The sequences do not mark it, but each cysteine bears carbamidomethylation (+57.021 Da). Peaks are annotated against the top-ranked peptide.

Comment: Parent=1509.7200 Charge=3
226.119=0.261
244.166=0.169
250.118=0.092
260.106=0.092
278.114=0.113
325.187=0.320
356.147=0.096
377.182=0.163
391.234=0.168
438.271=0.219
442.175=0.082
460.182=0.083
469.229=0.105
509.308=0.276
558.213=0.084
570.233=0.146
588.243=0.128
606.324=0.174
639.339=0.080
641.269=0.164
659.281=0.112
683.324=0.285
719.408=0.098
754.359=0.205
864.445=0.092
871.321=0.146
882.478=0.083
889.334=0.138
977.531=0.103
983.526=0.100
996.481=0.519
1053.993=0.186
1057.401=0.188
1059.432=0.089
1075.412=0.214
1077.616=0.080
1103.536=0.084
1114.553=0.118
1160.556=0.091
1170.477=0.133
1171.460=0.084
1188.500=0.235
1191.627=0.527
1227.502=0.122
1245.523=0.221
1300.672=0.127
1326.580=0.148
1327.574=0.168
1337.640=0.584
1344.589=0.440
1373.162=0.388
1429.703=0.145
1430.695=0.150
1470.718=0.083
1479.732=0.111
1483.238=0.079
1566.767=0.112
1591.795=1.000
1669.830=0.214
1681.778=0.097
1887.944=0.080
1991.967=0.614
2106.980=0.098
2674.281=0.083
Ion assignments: 226.12 = internal PQ, 244.17 = y2, 260.11 = internal MQ, 325.19 = internal VPQ, 356.15 = internal PEE, 391.23 = y3, 438.27 = internal PQVI, 442.18 = b4-18, 460.18 = b4, 469.23 = internal PEEI, 509.31 = internal PQVIA, 570.23 = b5-18, 588.24 = b5, 606.32 = y5, 641.27 = b6-18, 659.28 = b6, 683.32 = internal PEEIVD, 719.41 = y6, 871.32 = b8-18, 882.48 = y7, 889.33 = b8, 983.53 = y8, 996.48 = y17^2, 1053.99 = y18^2, 1057.40 = b9-18, 1075.41 = b9, 1103.54 = y19^2, 1114.55 = y9, 1170.48 = b10-18, 1171.46 = b10-17, 1188.50 = b10, 1227.50 = b11-18, 1245.52 = b11, 1300.67 = y11, 1326.58 = b12-18, 1327.57 = b12-17, 1337.64 = y23^2, 1344.59 = b12, 1373.16 = y24^2, 1429.70 = y25^2, 1470.72 = y26-17^2, 1566.77 = y13, 1591.80 = y28^2, 1669.83 = y30^2, 1681.78 = y14, 1991.97 = y17, 2106.98 = y18, 2674.28 = y23
Potential peptides:
* EAMQQADDWLGVPQVIAPEEIVDPNVDEHSVMTYLSQFPK as its M+1 isotope 90%
PTMs: none | Formula: C201H305N49O66S2 | Theoretical neutral mass: 4525.1458 Da | Matched intensity: 82% | Bond coverage: 24 of 39 | Protein's organism: Homo sapiens | Observed mass: 4526.138 Da (M+1 peak) | Order not fixed by the main ion series: E1-Q4, P13-V15, P18-I21, P24-V26, E28-H29, S30-V31, S36-Q37, P39-K40

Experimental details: The sample was sourced from Homo sapiens. The sample: material: cells. The digesting enzyme was trypsin. The peptide ions were fragmented by HCD.